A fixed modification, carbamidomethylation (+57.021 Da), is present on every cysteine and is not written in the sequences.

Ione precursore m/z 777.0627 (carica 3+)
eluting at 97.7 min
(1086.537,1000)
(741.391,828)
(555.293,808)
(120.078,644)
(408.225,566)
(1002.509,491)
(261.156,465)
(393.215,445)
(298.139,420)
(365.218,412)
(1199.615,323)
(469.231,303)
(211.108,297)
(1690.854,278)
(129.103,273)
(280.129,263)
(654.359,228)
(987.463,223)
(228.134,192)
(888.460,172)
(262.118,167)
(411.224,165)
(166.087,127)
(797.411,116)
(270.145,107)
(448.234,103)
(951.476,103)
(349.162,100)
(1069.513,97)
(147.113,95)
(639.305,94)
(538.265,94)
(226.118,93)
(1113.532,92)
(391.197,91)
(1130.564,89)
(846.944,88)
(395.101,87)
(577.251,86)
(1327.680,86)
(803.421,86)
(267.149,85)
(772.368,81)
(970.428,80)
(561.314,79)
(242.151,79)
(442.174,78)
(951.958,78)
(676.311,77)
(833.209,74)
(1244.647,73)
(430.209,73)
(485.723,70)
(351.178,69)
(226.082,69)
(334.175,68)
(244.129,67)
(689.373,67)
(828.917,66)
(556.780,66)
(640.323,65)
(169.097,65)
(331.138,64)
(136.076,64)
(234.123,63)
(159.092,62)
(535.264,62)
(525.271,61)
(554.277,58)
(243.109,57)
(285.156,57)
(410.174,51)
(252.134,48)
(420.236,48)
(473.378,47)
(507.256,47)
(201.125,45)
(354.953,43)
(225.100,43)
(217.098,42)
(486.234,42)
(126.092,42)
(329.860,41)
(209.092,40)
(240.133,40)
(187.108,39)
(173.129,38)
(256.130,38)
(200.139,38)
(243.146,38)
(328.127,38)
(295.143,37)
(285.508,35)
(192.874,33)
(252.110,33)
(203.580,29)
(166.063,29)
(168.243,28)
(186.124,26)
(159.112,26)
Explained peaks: 147.113 -> y1, 261.156 -> y2, 408.225 -> y3, 555.293 -> y4, 654.359 -> y5, 741.391 -> y6, 888.460 -> y7, 1002.509 -> y8, 1130.564 -> y9, 797.411 -> y13(2+), 1690.854 -> y14, 211.108 -> b2, 298.139 -> b3, 411.224 -> b4, 525.271 -> b5, 639.305 -> b6, 987.463 -> b9, 1086.537 -> b10, 1199.615 -> b11, 1327.680 -> b12, 129.103 -> y1-18, 243.146 -> y2-18, 244.129 -> y2-17, 391.197 -> y3-17, 538.265 -> y4-17, 1113.532 -> y9-17, 556.780 -> y9-18(2+), 951.476 -> y16-17(2+), 280.129 -> b3-18, 393.215 -> b4-18, 507.256 -> b5-18, 970.428 -> b9-17, 485.723 -> b9-17(2+), 1069.513 -> b10-17, 535.264 -> b10-17(2+), 270.145 -> a3, 159.112 -> int. SV-28, 169.097 -> int. SV-18, 173.129 -> int. SL-28, 187.108 -> int. SV, 200.139 -> int. LN-28, 201.125 -> int. SL, 228.134 -> int. LN, 234.123 -> int. NF-28, 242.151 -> int. LQ, 243.109 -> int. QN, 252.110 -> int. HN, 262.118 -> int. NF, 267.149 -> int. FF-28, 295.143 -> int. FF, 334.175 -> int. FSV, 349.162 -> int. NPH, 351.178 -> int. HNV, 448.234 -> int. PHNV, 561.314 -> int. PHNVL, 689.373 -> int. PHNVLQ, 120.078 -> imm F
First choice: LN[Ammonia-loss]SLNNPHNVLQNFSVFFNK (low)
Precursor neutral mass: 2328.166 Da

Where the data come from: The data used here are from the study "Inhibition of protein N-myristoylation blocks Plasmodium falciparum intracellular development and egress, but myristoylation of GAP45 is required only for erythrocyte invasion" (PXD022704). Sample source (organism): Plasmodium falciparum 3D7. Experimental condition: strain: 3D7; material: schizont-stage parasites (saponin-lysed infected erythrocytes); treatment: vehicle (DMSO); time: 11 hours labelling, 34 to 45 hours post-invasion; medium: RPMI 1640 with Albumax II; extract: YnMyr-labelled proteins, neutravidin enriched. Enzyme used for proteolysis: trypsin. Note that the instrument was Q Exactive.